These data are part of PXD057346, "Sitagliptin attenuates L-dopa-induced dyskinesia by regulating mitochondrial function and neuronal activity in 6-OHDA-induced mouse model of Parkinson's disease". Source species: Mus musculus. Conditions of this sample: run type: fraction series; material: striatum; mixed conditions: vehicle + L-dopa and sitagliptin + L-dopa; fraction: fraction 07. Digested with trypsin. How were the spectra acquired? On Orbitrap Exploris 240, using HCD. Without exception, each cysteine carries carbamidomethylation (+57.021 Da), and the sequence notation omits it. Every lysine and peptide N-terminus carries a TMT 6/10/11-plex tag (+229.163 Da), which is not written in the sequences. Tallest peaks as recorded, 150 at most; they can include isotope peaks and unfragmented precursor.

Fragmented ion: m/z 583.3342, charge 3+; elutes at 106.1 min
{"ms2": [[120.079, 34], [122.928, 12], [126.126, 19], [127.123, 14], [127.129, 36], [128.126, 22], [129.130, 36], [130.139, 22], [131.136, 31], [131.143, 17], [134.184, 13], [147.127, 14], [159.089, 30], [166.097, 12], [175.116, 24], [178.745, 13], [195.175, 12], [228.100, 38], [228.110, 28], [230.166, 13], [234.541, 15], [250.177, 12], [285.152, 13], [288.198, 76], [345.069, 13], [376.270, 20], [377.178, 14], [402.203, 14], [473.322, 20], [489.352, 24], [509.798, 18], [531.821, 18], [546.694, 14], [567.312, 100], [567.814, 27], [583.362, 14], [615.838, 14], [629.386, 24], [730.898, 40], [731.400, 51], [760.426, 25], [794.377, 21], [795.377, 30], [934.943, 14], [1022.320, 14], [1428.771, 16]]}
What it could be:
1. IRFMLQDVIDLR, probability 0.45
2. IRFMLQDVLDLR, probability 0.45
I/L variants: identical fragment masses.
Precursor neutral mass: 1746.981 Da
Peak identities, assuming the first: 120.079 [imm. F], 126.126 [tag reporter], 127.123 [tag reporter], 127.129 [tag reporter], 128.126 [tag reporter], 129.130 [tag reporter], 130.139 [tag reporter], 131.136 [tag reporter], 131.143 [tag reporter], 175.116 [y1], 230.166 [intact tag], 250.177 [b2++], 288.198 [y2], 509.798 [b6++], 567.312 [b7++], 567.814 [b7++ M+1], 629.386 [b3-NH3], 730.898 [b10++], 731.400 [b10++ M+1], 760.426 [b4-NH3]